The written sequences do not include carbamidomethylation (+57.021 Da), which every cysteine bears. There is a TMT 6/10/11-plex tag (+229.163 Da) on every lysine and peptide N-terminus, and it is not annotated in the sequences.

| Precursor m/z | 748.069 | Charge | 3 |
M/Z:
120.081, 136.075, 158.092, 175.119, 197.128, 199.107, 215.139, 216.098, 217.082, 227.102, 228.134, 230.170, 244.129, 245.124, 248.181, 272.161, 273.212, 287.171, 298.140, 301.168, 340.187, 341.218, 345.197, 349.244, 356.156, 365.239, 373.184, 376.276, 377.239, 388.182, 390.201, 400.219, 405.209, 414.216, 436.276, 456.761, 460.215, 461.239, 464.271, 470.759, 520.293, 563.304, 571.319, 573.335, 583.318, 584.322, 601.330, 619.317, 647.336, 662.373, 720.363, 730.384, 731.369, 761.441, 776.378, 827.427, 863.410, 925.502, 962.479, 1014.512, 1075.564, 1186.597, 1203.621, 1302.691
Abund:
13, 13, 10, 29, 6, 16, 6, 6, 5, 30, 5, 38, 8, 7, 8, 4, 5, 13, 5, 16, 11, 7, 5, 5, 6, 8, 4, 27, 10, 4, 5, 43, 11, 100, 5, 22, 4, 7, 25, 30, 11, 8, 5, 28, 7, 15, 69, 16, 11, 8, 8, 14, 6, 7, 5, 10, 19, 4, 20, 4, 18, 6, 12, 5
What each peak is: 120.08 -> immonium F | 158.09 -> y1-NH3 | 175.12 -> y1 | 199.11 -> int PE-CO | 217.08 -> int SE | 227.10 -> int PE | 228.13 -> int VQ | 230.17 -> intact tag | 301.17 -> b3(2+) | 340.19 -> int PEI | 341.22 -> int IVQ | 349.24 -> a1 | 377.24 -> b1 | 388.18 -> y3-NH3 | 405.21 -> y3 | 414.22 -> b5(2+) | 436.28 -> a2 | 464.27 -> b2 | 470.76 -> b6(2+) | 520.29 -> b7(2+) | 573.34 -> a3 | 583.32 -> b3-H2O | 584.32 -> b8(2+) | 601.33 -> b3 | 647.34 -> y5 | 776.38 -> y6 | 827.43 -> b5 | 863.41 -> y7 | 962.48 -> y8 | 1075.56 -> y9 | 1186.60 -> y10-NH3 | 1203.62 -> y10 | 1302.69 -> y11
Candidates, best first:
  FSHPEIVQLVSELETER | 0.99
PTMs: only the fixed ones
Explained intensity: 67%
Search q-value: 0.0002
Neutral mass: 2241.185 Da

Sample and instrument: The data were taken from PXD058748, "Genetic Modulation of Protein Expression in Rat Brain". The sample material stems from Rattus norvegicus. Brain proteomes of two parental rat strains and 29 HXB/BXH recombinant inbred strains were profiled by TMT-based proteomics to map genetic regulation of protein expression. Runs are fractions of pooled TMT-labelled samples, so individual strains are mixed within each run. Sample conditions: material: whole brain. Enzyme: trypsin. How were the spectra acquired? On Orbitrap Fusion, using HCD.